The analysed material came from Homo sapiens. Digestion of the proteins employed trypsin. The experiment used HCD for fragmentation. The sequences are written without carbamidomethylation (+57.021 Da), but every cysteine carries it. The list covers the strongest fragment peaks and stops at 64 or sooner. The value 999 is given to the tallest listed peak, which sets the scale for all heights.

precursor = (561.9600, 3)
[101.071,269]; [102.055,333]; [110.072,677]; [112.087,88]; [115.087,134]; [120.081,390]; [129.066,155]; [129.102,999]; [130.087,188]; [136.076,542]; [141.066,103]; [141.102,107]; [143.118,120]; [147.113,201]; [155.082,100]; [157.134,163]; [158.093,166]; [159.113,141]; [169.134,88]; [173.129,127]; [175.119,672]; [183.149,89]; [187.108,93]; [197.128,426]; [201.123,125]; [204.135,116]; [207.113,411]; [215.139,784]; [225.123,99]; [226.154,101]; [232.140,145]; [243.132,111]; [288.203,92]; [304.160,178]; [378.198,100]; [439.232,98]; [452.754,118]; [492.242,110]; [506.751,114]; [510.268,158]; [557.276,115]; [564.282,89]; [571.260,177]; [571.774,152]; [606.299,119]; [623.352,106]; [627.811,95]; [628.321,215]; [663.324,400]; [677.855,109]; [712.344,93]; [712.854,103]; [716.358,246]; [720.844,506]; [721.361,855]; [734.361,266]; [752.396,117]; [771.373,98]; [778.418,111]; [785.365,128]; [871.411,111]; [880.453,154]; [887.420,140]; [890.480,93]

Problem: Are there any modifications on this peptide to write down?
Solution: No.

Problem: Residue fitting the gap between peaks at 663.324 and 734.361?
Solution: It works out to 71.037, which fits alanine (A) (residue mass 71.037).

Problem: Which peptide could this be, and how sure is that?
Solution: ELSVIRDHAGSACLR (0.99)

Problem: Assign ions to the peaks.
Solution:
ion	m/z
a1	102.06
H immonium	110.07
R-NH3 immonium	112.09
y1-NH3	158.09
y1	175.12
a2	215.14
b2-H2O	225.12
b2	243.13
y2	288.20
y10 2+	571.77
y5	606.30
y11 2+	628.32
y6	663.32
y12 2+	677.86
y13-NH3 2+	712.85
y7-H2O	716.36
y13 2+	721.36
y7	734.36
y8	871.41

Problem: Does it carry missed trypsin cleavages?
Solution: 1, on the C-terminal side of R6.

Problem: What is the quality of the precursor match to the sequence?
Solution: The computed m/z is 561.9580; the error is therefore +3.5 ppm.

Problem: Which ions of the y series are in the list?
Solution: y1, y2, y5, y6, y7, y8, y10, y11, y12 and y13.

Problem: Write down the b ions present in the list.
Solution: b2.